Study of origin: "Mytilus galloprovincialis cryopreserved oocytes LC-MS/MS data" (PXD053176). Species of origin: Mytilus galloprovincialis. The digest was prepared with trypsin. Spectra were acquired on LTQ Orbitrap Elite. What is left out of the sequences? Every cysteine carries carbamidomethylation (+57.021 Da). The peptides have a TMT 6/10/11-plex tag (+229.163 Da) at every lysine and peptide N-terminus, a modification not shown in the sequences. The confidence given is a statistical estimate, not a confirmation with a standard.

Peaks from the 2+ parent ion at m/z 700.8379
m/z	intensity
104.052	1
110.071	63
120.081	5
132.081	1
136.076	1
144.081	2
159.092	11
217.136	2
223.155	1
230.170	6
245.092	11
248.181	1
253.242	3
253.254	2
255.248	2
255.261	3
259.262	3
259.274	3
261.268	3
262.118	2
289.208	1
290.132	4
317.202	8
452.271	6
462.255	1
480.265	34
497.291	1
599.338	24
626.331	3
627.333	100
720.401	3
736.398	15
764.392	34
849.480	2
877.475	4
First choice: SYFHLMMWG
Estimated probability: 99%
Molecular formula: C64[13C]4H94N13[15N]O14S2; Error: -0.5 ppm; Share of listed intensity explained: 87%; Protein match: Uncharacterized protein (MGAL_10B060635, A0A8B6GB76); Protein positions: 420-428; Species: Mytilus galloprovincialis; Neutral mass: 1399.661 Da
Interpreted peaks: b3 (627.333), imm. H (110.071), b2 (480.265), b4 (764.392), a3 (599.338), a4 (736.398), imm. W (159.092), b1 (317.202), a2 (452.271), tag ion (230.170), imm. F (120.081), b5 (877.475), y2 (262.118), a5 (849.480), imm. M (104.052), a1 (289.208), b2-H2O (462.255), imm. Y (136.076)